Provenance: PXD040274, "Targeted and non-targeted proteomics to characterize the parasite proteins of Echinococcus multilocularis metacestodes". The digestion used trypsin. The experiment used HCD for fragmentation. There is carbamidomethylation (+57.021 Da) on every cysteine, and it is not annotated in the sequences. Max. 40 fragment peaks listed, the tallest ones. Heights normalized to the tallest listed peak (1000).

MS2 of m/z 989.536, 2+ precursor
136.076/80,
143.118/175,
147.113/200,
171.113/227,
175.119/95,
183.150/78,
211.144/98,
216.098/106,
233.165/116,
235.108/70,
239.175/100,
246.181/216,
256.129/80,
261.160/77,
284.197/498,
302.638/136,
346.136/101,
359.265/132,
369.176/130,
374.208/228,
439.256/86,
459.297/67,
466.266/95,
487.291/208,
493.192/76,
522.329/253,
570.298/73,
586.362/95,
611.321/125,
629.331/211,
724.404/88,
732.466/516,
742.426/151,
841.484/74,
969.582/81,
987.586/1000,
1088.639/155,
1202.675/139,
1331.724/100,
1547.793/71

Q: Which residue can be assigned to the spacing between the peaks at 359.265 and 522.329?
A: They sit 163.064 apart, and that matches tyrosine (Y) (residue mass 163.063).

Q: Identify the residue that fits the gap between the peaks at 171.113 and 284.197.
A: It works out to 113.084, which fits leucine or isoleucine (L/I) (residue mass 113.084).

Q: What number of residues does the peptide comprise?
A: Number of residues: 18.

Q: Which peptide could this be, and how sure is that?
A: GIIFSEENTPGTPIYIVK
Probability correct: 90%
Not ruled out: none

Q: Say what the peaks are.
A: imm Y at 136.076; a2+ at 143.118; y1+ at 147.113; b2+ at 171.113; internal PI-CO at 183.150; internal PI at 211.144; internal NT at 216.098; internal IF-CO at 233.165; internal FS at 235.108; y2+ at 246.181; internal TPG at 256.129; internal IF at 261.160; b3+ at 284.197; y3+ at 359.265; internal PIY at 374.208; internal PGTPI at 466.266; internal PIYI at 487.291; internal FSEE at 493.192; y4+ at 522.329; internal PIYIV at 586.362; b6-H2O+ at 629.331; y6+ at 732.466; y9-H2O+ at 969.582; y9+ at 987.586; y10+ at 1088.639; y11+ at 1202.675; y12+ at 1331.724; y14+ at 1547.793

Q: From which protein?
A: Elongation factor 2 (EmuJ_000865300, A0A068Y960), residues 760 to 777.